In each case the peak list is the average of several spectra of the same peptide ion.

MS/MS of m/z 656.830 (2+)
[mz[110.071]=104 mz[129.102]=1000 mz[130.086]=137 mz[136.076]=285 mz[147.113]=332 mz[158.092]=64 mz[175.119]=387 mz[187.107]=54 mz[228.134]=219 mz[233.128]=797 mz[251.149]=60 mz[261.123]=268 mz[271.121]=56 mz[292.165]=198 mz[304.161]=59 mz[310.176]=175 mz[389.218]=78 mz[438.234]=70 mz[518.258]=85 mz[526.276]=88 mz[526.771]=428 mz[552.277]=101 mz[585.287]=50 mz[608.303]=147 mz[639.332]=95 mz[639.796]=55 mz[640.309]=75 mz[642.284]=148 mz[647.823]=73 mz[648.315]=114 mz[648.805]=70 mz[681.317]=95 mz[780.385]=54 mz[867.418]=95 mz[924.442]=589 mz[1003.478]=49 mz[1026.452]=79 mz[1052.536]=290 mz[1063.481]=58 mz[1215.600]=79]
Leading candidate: PYKGSVENGAYK
Confidence in the match: very high, 99%
PTMs: none
Formula: C59H89N15O19
Cleavages seen: 10 of 11
Protein: Outer membrane protein A (ompA, P0A910)
Species: Escherichia coli
Residues whose order the peaks leave open: G9-A10
Labelled peaks:
129.102 → y_1-18
130.086 → y_1-17
136.076 → immonium Y
147.113 → y_1
187.107 → internal SV
233.128 → a_2
261.123 → b_2
292.165 → y_2-18
310.176 → y_2
389.218 → b_3
438.234 → y_4
518.258 → y_10-17^2
526.771 → y_10^2
552.277 → y_5
608.303 → y_11^2
647.823 → parent-18^2
648.315 → parent-17^2
681.317 → y_6
780.385 → y_7
867.418 → y_8
924.442 → y_9
1003.478 → b_10
1052.536 → y_10
1215.600 → y_11

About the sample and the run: Origin (species): Escherichia coli. How were the ions fragmented? By HCD.